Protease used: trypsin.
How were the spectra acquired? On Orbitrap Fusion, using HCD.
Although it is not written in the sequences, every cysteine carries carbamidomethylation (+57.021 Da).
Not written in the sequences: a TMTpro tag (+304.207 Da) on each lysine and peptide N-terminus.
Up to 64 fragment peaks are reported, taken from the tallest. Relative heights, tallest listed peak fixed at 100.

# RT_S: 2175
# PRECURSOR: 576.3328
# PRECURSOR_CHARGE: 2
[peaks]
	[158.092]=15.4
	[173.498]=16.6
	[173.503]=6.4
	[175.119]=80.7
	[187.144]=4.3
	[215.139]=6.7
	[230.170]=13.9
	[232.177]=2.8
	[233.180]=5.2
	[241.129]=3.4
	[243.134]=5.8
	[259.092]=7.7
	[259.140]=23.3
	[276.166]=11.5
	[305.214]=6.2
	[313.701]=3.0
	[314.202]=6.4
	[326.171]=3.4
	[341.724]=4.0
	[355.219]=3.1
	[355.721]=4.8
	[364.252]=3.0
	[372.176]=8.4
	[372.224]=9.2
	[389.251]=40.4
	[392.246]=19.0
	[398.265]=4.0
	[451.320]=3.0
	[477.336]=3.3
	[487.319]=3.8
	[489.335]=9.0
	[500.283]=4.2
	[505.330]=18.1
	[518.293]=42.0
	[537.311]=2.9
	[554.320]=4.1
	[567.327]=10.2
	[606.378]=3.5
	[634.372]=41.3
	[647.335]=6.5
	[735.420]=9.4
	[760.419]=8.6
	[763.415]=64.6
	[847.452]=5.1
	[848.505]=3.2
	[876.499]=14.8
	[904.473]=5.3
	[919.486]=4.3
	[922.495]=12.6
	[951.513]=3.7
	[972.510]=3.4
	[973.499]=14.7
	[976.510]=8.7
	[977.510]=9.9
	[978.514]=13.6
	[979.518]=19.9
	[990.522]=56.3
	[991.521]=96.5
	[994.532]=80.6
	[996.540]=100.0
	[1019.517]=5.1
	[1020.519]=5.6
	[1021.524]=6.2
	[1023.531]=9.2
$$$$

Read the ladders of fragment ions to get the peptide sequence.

Since the precursor at m/z 576.3328 has charge 2+, its neutral mass is 1150.651 Da.

Stepping through the y ions from the C-terminus, beginning from water plus a proton (19.018):
y1 175.119: +156.101 = R
y2 276.166: +101.047 = T
y3 389.251: +113.085 = L/I
y4 518.293: +129.042 = E
y5 647.335: +129.042 = E
y6 760.419: +113.084 = L/I
Remainder from the last y ion to MH+: 391.24 = S with the terminal +304.21

b series, reading in from the N-terminus, initial value a proton (1.007):
b1 392.246: +391.239 = S with the terminal +304.21
b2 505.330: +113.084 = L/I
b3 634.372: +129.042 = E
b4 763.415: +129.043 = E
b5 876.499: +113.084 = L/I
Remaining mass between the last b ion and MH+ - H2O: 257.15 = possibly R + T (order not shown)

The matched peptide is SLEELTR, calculated mass 1150.652 Da. Caveat: nothing in these steps tells L from I.

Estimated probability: 0.99
Fragment matches:
ion	m/z
y1-NH3	158.092
y1	175.119
LT-CO internal	187.144
LT internal	215.139
LE internal	243.134
EE internal	259.092
y2-NH3	259.140
y2	276.166
tag ion	305.214
a1	364.252
LEE internal	372.176
y3-NH3	372.224
y3	389.251
b1	392.246
a2	477.336
b2-H2O	487.319
y4-H2O	500.283
b2	505.330
y4	518.293
precursor-H2O(2+)	567.327
a3	606.378
b3	634.372
y5	647.335
a4	735.420
y6	760.419
b4	763.415
a5	848.505
b5	876.499